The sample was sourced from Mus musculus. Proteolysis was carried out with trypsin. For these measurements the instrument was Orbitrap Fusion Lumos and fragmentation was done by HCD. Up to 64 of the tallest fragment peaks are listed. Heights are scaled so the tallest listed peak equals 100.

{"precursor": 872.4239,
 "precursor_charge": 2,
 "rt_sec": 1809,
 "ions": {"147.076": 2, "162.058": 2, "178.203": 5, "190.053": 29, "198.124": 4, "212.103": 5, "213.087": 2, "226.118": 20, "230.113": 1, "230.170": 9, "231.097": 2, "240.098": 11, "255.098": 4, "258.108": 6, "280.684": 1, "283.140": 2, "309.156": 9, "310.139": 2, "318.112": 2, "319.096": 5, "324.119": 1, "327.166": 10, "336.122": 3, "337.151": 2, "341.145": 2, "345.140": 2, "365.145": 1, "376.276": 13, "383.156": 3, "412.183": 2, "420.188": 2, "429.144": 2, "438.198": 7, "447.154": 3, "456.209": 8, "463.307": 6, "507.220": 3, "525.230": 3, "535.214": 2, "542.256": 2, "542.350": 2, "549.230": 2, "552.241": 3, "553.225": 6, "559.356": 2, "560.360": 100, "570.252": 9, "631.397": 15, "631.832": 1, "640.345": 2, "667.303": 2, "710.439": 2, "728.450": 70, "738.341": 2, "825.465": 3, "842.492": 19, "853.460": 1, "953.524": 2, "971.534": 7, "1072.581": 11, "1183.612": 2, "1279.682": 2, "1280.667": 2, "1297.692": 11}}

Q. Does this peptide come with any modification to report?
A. Yes. Modification entry: acetylation on the N-terminus, oxidation on M1 and a TMT 6/10/11-plex tag on K13.

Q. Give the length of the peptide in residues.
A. It contains 13 residues.

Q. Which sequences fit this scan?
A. [Acetyl]-M[Oxidation]EQPQTENPAPSK[TMT6plex] (confidence 99%)

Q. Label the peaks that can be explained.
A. 560.360 (y3); 728.450 (y5); 190.053 (b1); 226.118 (QP internal); 842.492 (y6); 631.397 (y4); 376.276 (y1); 240.098 (EQ-H2O internal); 1297.692 (y10); 1072.581 (y8); 327.166 (PQT internal); 570.252 (PQTEN internal); 230.170 (whole tag); 309.156 (PQT-H2O internal); 456.209 (PQTE internal); 971.534 (y7); 258.108 (EQ internal); 463.307 (y2); 212.103 (NP internal); 319.096 (b2); 255.098 (b2-CH4SO); 198.124 (QP-CO internal); 825.465 (y6-NH3); 383.156 (b3-CH4SO); 447.154 (b3); 542.350 (y3-H2O); 345.140 (TEN internal); 283.140 (NPA internal); 953.524 (y7-H2O); 710.439 (y5-H2O); 1280.667 (y10-NH3); 162.058 (a1); 1183.612 (y9-NH3); 667.303 (PQTENP internal); 231.097 (TE internal); 412.183 (ENPA internal); 1279.682 (y10-H2O); 640.345 (y10-H2O^2); 213.087 (TE-H2O internal); 341.145 (ENP internal); 429.144 (b3-H2O); 230.113 (QT internal)

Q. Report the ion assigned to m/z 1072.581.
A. That's y8 at m/z 1072.581, in other words the last 8 residues (TENPAPSK), charge 1+.